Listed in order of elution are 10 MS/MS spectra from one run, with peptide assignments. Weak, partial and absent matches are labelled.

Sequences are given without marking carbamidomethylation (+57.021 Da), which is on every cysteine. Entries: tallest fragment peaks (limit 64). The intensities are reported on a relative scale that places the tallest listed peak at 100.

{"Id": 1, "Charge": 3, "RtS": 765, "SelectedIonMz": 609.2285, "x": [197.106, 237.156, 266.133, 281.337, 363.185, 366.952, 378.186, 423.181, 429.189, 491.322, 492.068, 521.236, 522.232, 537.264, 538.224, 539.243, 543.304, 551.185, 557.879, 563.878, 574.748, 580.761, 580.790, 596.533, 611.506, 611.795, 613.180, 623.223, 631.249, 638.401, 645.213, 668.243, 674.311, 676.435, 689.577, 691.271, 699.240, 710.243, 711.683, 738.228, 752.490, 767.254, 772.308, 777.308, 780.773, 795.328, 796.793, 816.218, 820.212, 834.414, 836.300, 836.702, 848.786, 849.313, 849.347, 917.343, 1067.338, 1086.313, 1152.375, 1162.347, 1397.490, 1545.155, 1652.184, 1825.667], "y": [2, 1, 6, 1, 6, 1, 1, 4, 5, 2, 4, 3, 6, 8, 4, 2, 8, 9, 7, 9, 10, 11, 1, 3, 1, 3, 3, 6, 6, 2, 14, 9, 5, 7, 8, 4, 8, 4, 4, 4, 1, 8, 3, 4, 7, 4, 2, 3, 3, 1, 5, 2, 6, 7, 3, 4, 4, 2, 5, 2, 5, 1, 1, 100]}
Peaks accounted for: 363.185 = y3; 429.189 = b3; 631.249 = b5; 645.213 = b9++; 674.311 = y6; 699.240 = y11++; 767.254 = b12-NH3++; 780.773 = y12++; 836.300 = y13-NH3++; 917.343 = y7; 1152.375 = b8; 1397.490 = y11; 1825.667 = precursor
ID: HQYSDYDY(ph)HSSSEK [fair]; or HQYSDY(ph)DYHSSSEK [speculative]
Protein: Tight junction protein 2 (TJP2, Q9UDY2) | Organism: Homo sapiens

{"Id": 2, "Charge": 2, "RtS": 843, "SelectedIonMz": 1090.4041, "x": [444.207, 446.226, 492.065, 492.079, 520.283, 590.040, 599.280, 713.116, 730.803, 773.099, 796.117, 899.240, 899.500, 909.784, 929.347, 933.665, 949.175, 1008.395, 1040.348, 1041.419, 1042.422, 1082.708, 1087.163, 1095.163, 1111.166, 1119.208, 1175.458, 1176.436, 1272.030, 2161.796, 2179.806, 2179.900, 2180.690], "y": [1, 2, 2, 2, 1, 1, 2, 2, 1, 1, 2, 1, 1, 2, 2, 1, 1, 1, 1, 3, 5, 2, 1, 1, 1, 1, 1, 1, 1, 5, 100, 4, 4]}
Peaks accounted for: 444.207 = y4-H2O; 446.226 = b5; 1041.419 = precursor-H3PO4++; 2179.806 = precursor
ID: TGVTSTSDS(ph)EEEGDDQEGEK [speculative]; or TGVTSTS(ph)DSEEEGDDQEGEK [speculative]; or TGVTST(ph)SDSEEEGDDQEGEK [speculative]

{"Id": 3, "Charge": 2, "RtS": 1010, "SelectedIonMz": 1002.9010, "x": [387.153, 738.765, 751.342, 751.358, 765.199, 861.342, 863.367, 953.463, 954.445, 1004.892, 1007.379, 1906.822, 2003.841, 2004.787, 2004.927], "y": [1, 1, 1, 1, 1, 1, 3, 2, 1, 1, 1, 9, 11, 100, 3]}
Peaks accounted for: none
ID: no confident match

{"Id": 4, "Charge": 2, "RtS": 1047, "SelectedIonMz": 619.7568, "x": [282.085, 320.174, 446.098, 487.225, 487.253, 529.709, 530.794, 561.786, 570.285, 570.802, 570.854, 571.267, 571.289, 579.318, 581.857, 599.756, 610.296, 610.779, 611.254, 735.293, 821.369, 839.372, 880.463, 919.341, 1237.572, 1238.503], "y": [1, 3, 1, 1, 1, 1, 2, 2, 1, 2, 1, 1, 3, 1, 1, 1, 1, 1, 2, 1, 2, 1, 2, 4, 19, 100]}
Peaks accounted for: 320.174 = b2; 487.225 = b4-NH3; 529.709 = y8-NH3++; 821.369 = b7; 919.341 = y7; 1238.503 = precursor
ID: YRPSMEGY(ph)R [tentative]; or YRPS(ph)MEGYR [tentative]
Protein: Catenin delta-1 (CTNND1, O60716) | Organism: Homo sapiens

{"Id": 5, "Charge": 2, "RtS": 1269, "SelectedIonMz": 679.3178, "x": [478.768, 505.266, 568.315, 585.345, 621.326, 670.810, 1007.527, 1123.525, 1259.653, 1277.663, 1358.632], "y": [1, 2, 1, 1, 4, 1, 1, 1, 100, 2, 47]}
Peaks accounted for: 478.768 = y8++; 568.315 = y5-NH3; 585.345 = y5; 670.810 = precursor-NH3++; 1123.525 = y9
ID: SFS(ph)SQRPVVDR [fair]; or S(ph)FSSQRPVVDR [speculative]
Protein: Protein PRRC2B (PRRC2B, Q5JSZ5) | Organism: Homo sapiens

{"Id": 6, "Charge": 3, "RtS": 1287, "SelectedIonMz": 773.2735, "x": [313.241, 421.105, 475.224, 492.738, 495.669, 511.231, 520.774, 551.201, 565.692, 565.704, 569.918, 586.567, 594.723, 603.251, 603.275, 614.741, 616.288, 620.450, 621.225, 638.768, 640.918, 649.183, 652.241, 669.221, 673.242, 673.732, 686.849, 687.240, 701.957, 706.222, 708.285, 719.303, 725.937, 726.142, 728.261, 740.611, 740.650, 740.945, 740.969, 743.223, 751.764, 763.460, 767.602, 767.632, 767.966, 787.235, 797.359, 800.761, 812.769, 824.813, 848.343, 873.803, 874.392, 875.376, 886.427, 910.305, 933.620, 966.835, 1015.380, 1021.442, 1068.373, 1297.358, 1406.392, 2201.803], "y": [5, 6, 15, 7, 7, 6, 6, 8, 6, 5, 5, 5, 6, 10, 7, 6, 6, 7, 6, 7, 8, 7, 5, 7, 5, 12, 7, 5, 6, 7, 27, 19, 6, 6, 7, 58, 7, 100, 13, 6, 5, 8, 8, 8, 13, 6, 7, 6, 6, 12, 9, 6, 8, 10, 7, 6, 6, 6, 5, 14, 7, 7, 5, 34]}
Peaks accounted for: 475.224 = y5; 511.231 = b8++; 565.692 = y10++; 594.723 = b9++; 603.251 = b10-H3PO4++; 616.288 = b5; 649.183 = y11++; 652.241 = b10++; 673.732 = y12-H3PO4++; 719.303 = y7; 740.611 = precursor-H3PO4+++; 740.945 = precursor-H3PO4+++ iso1; 767.602 = precursor-NH3+++; 787.235 = y13++; 848.343 = y8; 1021.442 = b8; 1297.358 = y11
ID: RIACDEEFS(ph)DS(ph)EDEGEGGR [firm]
Precursor mass error: +4.6 ppm | Backbone bonds with an ion: 8 of 18 | Protein: Histone deacetylase 2 (HDAC2, Q92769) | Organism: Homo sapiens

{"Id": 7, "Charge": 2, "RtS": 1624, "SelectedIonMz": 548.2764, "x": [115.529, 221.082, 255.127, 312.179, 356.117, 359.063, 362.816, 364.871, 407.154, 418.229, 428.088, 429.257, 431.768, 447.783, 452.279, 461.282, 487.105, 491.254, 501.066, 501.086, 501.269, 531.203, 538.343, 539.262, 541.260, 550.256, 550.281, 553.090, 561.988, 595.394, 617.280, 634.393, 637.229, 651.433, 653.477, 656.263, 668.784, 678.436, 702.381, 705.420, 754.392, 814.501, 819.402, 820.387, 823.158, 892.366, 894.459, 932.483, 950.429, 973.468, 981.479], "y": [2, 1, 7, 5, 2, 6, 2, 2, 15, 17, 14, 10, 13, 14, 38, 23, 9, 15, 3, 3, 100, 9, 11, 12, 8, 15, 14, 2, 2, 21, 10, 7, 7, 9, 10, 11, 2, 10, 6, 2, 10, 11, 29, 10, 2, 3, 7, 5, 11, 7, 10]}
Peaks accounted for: 312.179 = y2; 428.088 = b3-NH3; 491.254 = y7++; 538.343 = y4; 539.262 = precursor-H2O++; 634.393 = y5-NH3; 651.433 = y5; 894.459 = y6; 981.479 = y7
ID: NSY(ph)LILHR [fair]; or NS(ph)YLILHR [speculative]
Protein: Zinc finger protein with KRAB and SCAN domains 1 (ZKSCAN1, P17029) | Organism: Homo sapiens

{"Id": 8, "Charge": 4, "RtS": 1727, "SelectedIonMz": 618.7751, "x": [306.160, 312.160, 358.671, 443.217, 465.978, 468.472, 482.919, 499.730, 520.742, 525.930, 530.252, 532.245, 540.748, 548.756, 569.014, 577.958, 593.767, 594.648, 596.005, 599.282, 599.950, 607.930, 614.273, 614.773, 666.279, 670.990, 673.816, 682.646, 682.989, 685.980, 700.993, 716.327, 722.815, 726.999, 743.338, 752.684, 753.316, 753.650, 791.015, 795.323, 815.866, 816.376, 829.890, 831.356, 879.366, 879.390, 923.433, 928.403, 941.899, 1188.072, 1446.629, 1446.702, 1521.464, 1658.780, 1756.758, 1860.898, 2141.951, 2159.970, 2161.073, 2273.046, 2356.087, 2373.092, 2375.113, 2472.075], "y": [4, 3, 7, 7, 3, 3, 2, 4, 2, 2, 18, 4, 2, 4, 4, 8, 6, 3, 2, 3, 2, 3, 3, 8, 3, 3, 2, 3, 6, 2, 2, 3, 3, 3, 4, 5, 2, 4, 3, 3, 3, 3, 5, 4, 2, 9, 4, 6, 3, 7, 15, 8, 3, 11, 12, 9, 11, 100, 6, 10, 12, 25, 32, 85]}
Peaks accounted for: 306.160 = y2; 312.160 = b3-H2O; 358.671 = y5++; 443.217 = y3; 530.252 = y4; 548.756 = y9++; 577.958 = y14+++; 614.273 = precursor-H2O++++; 716.327 = y5; 753.316 = y18+++; 753.650 = y18+++ iso1; 791.015 = y19+++; 829.890 = b15-H3PO4++; 831.356 = y6; 928.403 = y7; 1446.702 = y12; 1658.780 = b15-H3PO4; 1756.758 = b15; 1860.898 = y15; 2159.970 = y18-H3PO4; 2273.046 = y19-H3PO4; 2472.075 = precursor
ID: TLDS(ph)DEERPRPAPPDWSHMR [fair]; or T(ph)LDSDEERPRPAPPDWSHMR [speculative]
Protein: HIRA-interacting protein 3 (HIRIP3, Q9BW71) | Organism: Homo sapiens

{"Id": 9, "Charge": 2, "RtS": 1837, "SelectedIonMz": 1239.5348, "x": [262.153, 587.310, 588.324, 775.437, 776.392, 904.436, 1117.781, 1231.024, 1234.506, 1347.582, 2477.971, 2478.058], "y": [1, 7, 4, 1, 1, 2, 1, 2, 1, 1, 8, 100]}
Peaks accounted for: 262.153 = y2; 587.310 = y5; 904.436 = y8; 1231.024 = precursor-NH3++; 1234.506 = y10; 1347.582 = y11; 2478.058 = precursor
ID: NSVDEQEETVISY(ph)ESTPEVSR [fair]; or NSVDEQEETVIS(ph)YESTPEVSR [speculative]
Protein: Pleckstrin homology domain-containing family A member 5 (PLEKHA5, Q9HAU0) | Organism: Homo sapiens

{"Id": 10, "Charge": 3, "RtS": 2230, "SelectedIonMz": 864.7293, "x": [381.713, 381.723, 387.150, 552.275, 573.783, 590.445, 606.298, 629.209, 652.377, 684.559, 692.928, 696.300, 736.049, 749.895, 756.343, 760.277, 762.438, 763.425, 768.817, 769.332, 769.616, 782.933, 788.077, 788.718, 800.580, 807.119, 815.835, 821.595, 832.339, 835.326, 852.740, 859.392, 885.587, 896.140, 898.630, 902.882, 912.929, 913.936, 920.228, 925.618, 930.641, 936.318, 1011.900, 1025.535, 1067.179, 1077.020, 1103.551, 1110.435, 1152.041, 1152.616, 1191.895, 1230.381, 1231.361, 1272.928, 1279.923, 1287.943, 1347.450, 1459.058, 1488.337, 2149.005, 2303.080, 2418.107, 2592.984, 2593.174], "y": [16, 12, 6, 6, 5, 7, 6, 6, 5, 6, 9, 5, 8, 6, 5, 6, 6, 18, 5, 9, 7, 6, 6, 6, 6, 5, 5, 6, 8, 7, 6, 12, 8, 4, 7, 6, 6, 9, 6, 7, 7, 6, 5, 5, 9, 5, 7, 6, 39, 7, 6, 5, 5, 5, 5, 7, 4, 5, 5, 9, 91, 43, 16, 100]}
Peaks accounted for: 387.150 = b4; 769.332 = b8; 1152.041 = y21++; 2149.005 = y19; 2303.080 = y21
ID: SSDPGPDIGVVEES(ph)PEKGDEISLR [tentative]; or SSDPGPDIGVVEESPEKGDEIS(ph)LR [speculative]

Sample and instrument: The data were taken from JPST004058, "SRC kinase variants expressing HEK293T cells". Source species: Homo sapiens. Experimental condition: strain: HEK293T; material: cell lysate; extract: TiO2 phosphopeptide enrichment. Proteins were cut into peptides with trypsin.